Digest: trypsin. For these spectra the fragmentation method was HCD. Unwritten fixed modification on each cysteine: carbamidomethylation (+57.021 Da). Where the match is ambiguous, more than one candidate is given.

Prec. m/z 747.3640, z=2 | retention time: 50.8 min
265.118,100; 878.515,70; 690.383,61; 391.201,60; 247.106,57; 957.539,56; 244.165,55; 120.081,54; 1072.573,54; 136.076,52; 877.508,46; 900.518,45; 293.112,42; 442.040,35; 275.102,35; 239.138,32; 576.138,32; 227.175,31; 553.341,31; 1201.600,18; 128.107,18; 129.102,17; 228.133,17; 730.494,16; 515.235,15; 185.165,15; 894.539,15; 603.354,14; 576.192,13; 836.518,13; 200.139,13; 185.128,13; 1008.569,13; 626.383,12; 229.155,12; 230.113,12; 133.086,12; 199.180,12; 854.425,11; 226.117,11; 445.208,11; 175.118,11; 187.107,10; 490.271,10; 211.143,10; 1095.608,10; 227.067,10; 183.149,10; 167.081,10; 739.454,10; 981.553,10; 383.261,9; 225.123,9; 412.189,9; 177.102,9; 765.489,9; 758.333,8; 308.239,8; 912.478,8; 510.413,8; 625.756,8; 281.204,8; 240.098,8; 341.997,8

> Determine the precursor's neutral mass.
The calculation (m/z − 1.00728) × 2 returns 1492.713 Da.

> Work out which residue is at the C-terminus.
K = lysine.

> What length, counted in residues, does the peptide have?
13 residues in total.

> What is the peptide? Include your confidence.
1. EYEDGPLSLVM(+15.99)PK, confident

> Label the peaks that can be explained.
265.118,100 a2; 878.515,70 none; 690.383,61 y6; 391.201,60 y3; 247.106,57 none; 957.539,56 y9; 244.165,55 y2; 120.081,54 none; 1072.573,54 y10; 136.076,52 immonium Y; 877.508,46 none; 900.518,45 y8; 293.112,42 b2; 442.040,35 none; 275.102,35 b2-H2O; 239.138,32 none; 576.138,32 none; 227.175,31 none; 553.341,31 none; 1201.600,18 y11; 128.107,18 none; 129.102,17 y1-H2O; 228.133,17 none; 730.494,16 none; 515.235,15 none; 185.165,15 none; 894.539,15 none; 603.354,14 y5; 576.192,13 b5-H2O; 836.518,13 y8-CH4SO; 200.139,13 none; 185.128,13 none; 1008.569,13 y10-CH4SO; 626.383,12 y6-CH4SO; 229.155,12 none; 230.113,12 none; 133.086,12 none; 199.180,12 none; 854.425,11 none; 226.117,11 none; 445.208,11 none; 175.118,11 none; 187.107,10 none; 490.271,10 y4; 211.143,10 int PL; 1095.608,10 none; 227.067,10 none; 183.149,10 int PL-CO; 167.081,10 none; 739.454,10 none; 981.553,10 none; 383.261,9 none; 225.123,9 none; 412.189,9 none; 177.102,9 none; 765.489,9 none; 758.333,8 none; 308.239,8 none; 912.478,8 none; 510.413,8 none; 625.756,8 none; 281.204,8 none; 240.098,8 none; 341.997,8 none

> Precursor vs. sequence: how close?
Expected m/z 747.3632; deviation +1.0 ppm.

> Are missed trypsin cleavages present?
No missed cleavages.

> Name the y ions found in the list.
y2, y3, y4, y5, y6, y8, y9, y10 and y11.